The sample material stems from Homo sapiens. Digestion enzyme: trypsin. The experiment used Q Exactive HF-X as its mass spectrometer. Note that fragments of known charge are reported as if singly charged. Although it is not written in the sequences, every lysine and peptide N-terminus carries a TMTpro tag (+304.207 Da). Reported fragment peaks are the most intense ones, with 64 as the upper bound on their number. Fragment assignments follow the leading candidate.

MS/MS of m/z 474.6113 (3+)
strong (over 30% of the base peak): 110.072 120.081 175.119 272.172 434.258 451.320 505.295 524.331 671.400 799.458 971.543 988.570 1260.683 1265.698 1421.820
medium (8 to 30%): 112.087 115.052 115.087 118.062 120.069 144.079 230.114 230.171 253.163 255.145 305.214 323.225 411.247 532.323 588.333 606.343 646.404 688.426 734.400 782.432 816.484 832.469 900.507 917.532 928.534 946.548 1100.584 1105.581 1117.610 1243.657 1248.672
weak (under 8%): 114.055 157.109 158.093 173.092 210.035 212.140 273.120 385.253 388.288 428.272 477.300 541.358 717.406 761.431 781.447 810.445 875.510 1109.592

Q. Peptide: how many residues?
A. Residue count: 9.

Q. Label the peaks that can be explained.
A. {"175.12": "y1", "272.17": "y2", "428.27": "y3", "541.36": "y4", "688.43": "y5", "816.48": "y6", "917.53": "y7", "988.57": "y8", "434.26": "b1", "505.30": "b2", "606.34": "b3", "734.40": "b4", "157.11": "y1-H2O", "158.09": "y1-NH3", "255.15": "y2-NH3", "411.25": "y3-NH3", "524.33": "y4-NH3", "671.40": "y5-NH3", "799.46": "y6-NH3", "900.51": "y7-NH3", "971.54": "y8-NH3", "588.33": "b3-H2O", "477.30": "a2", "1421.82": "p", "173.09": "int. AT", "230.11": "int. TQ", "112.09": "R-NH3 immonium", "120.08": "F immonium", "305.21": "intact tag"}

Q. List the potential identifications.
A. EATQFLRPR - secure, 99%

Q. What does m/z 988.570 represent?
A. At m/z 988.570: y8, corresponding to the last 8 residues (ATQFLRPR), charge 1+.